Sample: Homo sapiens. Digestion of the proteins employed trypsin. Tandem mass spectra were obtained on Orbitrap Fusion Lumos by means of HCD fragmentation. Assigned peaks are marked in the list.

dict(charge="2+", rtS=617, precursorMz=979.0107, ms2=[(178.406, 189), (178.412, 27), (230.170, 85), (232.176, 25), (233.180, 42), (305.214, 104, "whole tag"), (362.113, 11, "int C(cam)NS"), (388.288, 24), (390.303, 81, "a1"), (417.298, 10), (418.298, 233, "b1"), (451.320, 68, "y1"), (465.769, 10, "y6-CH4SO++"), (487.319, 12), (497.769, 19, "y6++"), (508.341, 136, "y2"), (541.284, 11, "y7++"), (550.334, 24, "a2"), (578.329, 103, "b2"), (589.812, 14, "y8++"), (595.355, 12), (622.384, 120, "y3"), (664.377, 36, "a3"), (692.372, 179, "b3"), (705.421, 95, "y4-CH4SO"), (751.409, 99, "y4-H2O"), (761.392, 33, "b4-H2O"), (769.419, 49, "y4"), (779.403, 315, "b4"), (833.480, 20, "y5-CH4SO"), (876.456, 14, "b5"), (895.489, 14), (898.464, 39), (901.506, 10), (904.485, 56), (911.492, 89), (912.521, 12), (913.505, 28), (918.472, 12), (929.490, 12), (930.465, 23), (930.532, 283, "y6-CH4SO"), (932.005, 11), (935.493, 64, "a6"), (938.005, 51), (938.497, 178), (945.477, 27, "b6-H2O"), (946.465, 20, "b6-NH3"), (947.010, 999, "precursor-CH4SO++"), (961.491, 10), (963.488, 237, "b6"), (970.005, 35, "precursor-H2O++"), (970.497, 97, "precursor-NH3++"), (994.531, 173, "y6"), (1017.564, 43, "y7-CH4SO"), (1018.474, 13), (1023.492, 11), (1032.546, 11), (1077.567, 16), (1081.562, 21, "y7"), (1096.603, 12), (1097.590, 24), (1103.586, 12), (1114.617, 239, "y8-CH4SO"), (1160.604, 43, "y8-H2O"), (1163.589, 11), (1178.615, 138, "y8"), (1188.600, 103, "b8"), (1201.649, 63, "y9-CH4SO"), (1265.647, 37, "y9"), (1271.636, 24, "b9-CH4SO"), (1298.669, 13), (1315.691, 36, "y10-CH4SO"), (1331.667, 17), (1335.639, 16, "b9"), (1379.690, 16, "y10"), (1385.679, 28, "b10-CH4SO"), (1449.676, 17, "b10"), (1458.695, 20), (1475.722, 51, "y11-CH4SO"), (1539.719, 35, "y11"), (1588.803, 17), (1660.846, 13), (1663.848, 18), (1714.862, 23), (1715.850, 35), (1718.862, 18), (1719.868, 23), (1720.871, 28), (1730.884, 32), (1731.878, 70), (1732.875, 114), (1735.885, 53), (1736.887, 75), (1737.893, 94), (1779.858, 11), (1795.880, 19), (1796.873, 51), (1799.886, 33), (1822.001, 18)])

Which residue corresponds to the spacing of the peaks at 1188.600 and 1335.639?
Observed difference: 147.039. Matching residue: methionine (M) with oxidation. Residue mass: 147.035.

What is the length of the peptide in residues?
12 amino acid residues.

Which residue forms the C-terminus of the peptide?
K (lysine).

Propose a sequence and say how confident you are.
(tmtpro)-LC(cam)NSPSPQM(ox)NGK(tmtpro) (confidence 99%)

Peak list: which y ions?
y1, y2, y3, y4, y6, y7, y8, y9, y10 and y11.

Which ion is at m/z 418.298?
The peak at m/z 418.298 comes from b1, that is, the first residue (L), charge 1+.

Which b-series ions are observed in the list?
b1, b2, b3, b4, b5, b6, b8, b9 and b10.

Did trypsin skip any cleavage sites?
It has none.